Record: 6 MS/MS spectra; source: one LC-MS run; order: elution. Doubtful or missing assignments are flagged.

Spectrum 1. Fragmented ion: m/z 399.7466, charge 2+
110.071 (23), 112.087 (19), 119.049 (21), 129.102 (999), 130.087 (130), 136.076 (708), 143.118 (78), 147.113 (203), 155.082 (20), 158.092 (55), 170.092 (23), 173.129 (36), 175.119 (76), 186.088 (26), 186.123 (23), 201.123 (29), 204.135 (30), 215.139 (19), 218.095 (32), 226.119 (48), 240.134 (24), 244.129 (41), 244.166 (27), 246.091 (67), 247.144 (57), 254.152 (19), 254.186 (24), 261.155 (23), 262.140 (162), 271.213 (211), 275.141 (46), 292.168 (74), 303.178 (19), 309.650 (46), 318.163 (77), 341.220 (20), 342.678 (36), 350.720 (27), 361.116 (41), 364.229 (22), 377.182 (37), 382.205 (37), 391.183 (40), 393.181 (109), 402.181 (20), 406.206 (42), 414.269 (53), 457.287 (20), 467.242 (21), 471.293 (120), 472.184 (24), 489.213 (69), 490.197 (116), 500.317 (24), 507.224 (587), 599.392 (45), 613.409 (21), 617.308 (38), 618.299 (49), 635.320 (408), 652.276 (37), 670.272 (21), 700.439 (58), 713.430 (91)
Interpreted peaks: y1 147.113, y2 244.166, y4 500.317, y5 613.409, y6++ 364.229, b2 186.088, y1-H2O 129.102, y1-NH3 130.087, a2 158.092
Possible identities:
  ANIQKPK (0.70)

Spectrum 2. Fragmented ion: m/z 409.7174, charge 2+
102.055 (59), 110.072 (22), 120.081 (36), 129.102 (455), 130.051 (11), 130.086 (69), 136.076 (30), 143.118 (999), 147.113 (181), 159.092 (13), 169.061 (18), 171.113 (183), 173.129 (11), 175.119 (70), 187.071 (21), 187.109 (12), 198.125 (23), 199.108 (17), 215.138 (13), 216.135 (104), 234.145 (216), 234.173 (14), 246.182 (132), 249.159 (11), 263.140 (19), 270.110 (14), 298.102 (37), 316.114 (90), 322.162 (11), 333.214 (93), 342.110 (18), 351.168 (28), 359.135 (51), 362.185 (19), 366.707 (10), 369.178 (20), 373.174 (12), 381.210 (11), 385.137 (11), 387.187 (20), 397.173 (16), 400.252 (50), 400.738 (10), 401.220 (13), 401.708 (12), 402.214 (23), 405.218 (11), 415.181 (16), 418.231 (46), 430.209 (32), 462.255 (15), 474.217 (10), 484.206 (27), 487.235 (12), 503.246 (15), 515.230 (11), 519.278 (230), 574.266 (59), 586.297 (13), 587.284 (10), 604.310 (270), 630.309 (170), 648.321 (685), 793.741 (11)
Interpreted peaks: y1 147.113, y2 234.145, y3 333.214, y4 462.255, y5 519.278, y6 648.321, y7++ 381.210, b2 171.113, y1-H2O 129.102, y1-NH3 130.086, y2-H2O 216.135, y6-H2O 630.309, a2 143.118, internal EG-H2O 169.061, internal EG 187.071, internal VS 187.109, internal EGE-H2O 298.102, internal EGE 316.114, internal GEVS 373.174, internal EGEV 415.181, Imm-E 102.055
Possible identities:
  GIEGEVSK (0.99)

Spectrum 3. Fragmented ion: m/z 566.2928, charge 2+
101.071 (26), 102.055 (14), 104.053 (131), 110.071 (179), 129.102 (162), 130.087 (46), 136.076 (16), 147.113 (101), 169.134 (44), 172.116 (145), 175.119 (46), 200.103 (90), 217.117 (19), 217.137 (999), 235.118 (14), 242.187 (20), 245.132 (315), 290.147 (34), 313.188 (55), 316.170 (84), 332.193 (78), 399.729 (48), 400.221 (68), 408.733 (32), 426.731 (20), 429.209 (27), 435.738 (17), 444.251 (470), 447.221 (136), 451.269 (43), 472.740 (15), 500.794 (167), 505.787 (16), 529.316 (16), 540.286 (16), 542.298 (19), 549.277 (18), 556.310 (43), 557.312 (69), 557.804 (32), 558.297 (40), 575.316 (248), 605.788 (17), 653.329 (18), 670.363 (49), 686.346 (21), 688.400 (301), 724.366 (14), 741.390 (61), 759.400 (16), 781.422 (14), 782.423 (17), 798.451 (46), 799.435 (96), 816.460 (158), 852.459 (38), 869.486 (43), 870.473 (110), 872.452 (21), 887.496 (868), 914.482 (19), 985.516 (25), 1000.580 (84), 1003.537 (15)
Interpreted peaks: none
Possible identities: no reliable match
Seems to contain ions of: MIAQIKDNAK (2+), giving y1 147.113, b2 245.132, b3 316.170, y3 332.193, y4 447.221, b5 557.312, y5 575.316, y6 688.400, y7 816.460, y8 887.496, b8 914.482, b9 985.516, y9 1000.580

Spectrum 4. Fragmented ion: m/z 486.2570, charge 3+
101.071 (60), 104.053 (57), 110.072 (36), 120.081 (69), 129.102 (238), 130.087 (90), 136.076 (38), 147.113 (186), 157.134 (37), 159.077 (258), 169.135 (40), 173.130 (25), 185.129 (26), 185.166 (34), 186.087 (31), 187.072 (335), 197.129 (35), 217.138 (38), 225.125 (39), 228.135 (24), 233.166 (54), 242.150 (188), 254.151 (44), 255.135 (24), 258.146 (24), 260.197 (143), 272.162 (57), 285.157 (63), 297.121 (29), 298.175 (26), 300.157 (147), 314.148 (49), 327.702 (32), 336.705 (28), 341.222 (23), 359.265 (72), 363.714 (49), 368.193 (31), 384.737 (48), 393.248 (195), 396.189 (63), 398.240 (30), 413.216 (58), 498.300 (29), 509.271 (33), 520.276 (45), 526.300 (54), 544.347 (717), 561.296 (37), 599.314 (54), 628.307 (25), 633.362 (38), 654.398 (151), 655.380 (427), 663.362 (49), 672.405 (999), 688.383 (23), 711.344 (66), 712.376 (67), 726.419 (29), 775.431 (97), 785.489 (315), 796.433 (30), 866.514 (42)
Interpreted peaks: y1 147.113, y4 520.276, y5 633.362, y6 796.433, y10++ 599.314, y11++ 663.362, y1-H2O 129.102, y1-NH3 130.087, y2-H2O 258.146, Imm-M 104.053, Imm-Y 136.076
Possible identities:
  MKTGDKYIMLEK (0.90)
Another precursor seems to contribute: DAIQGQVLK (2+), giving b2 187.072, y2 260.197, b3 300.157, y3 359.265, y5 544.347, y6 672.405, y7 785.489

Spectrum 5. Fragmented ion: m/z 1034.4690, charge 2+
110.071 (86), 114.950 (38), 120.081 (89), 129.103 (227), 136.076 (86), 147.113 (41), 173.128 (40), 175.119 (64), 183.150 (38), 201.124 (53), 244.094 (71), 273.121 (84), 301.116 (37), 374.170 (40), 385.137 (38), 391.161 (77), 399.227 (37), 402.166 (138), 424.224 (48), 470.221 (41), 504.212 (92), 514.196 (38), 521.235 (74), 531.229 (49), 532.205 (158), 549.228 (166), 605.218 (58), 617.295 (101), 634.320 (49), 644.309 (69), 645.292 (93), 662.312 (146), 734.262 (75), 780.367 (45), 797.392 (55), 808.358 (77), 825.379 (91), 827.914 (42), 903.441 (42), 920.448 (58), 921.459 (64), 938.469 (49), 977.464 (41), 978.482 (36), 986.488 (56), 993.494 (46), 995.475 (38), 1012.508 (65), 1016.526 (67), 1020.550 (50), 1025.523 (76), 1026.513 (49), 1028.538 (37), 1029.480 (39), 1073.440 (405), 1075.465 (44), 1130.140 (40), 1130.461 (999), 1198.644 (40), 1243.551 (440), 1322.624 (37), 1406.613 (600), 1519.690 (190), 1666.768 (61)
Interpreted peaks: none
Possible identities: not identified

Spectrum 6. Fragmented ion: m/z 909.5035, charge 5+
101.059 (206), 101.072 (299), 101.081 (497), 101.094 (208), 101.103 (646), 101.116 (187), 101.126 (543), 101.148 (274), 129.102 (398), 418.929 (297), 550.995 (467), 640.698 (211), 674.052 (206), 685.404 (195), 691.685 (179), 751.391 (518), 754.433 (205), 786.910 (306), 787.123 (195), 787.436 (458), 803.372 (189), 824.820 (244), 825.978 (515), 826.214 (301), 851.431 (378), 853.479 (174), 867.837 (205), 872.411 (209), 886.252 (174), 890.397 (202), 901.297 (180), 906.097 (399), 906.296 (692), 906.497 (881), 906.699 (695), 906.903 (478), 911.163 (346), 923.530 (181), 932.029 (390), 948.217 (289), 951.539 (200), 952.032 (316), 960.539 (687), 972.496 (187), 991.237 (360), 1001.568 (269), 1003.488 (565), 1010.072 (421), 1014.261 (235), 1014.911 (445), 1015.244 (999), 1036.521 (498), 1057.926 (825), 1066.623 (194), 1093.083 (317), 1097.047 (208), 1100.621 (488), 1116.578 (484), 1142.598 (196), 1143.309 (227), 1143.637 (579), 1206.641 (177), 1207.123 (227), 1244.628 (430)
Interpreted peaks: none
Possible identities: unknown

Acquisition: Species in the dataset: Nitratidesulfovibrio vulgaris str. Hildenborough and Methanococcus maripaludis S2. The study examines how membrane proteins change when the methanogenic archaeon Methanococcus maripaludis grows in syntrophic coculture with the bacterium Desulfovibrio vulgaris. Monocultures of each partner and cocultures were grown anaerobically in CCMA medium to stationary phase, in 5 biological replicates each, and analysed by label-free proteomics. Experimental condition: treatment: monoculture; material: whole cells; medium: CCMA medium, anaerobic, 37 °C; time: stationary phase. Proteins were subjected to digestion with trypsin. The peptide ions were fragmented by HCD; the mass spectrometer was Orbitrap Exploris 480.